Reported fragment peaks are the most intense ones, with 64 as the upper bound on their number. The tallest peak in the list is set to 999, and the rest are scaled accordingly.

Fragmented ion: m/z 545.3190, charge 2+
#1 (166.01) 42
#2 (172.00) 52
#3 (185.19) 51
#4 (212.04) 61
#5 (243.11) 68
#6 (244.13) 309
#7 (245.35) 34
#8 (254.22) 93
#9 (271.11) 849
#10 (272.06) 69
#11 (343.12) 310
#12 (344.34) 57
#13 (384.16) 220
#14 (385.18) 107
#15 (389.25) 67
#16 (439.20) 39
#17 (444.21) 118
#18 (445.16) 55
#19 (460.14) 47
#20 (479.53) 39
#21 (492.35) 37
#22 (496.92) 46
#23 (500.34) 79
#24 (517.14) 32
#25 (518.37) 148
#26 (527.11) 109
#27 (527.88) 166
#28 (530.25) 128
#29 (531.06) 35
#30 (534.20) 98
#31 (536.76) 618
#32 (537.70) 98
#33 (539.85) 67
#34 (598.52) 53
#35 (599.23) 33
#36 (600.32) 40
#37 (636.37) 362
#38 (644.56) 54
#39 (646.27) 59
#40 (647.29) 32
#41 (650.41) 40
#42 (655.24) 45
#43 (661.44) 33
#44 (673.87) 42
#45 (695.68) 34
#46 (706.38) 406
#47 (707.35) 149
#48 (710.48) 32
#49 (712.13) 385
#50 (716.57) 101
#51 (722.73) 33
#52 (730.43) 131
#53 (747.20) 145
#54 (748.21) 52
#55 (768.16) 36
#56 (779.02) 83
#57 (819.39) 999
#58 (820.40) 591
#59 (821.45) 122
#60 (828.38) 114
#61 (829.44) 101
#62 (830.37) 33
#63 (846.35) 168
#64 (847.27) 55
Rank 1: NGVLYVTVPK
Match confidence: firm, 99%
PTMs: none | Monoisotopic mass: 1088.6230 Da | Precursor mass error: +0.4 ppm | Intensity explained: 55% | Backbone bonds with an ion: 6 of 9 | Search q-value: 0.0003 | Observed mass: 1088.623 Da | Order taken from the database: N1-G2, Y5-V6, P9-K10
Fragment annotation:
b2 172.00
a3 243.11
y2 244.13
b3 271.11
y3 343.12
b4 384.16
y4 444.21
b5-NH3 530.25
b5-NH3 M+1 531.06
b6 646.27
b6 M+1 647.29
y6 706.38
y6 M+1 707.35
b7 747.20
b7 M+1 748.21
y7 819.39
y7 M+1 820.40
b8-H2O 828.38
b8 846.35
b8 M+1 847.27

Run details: Proteolytic enzyme: trypsin. MS2 fragmentation method: CID. Fragment tolerance: 0.5 m/z.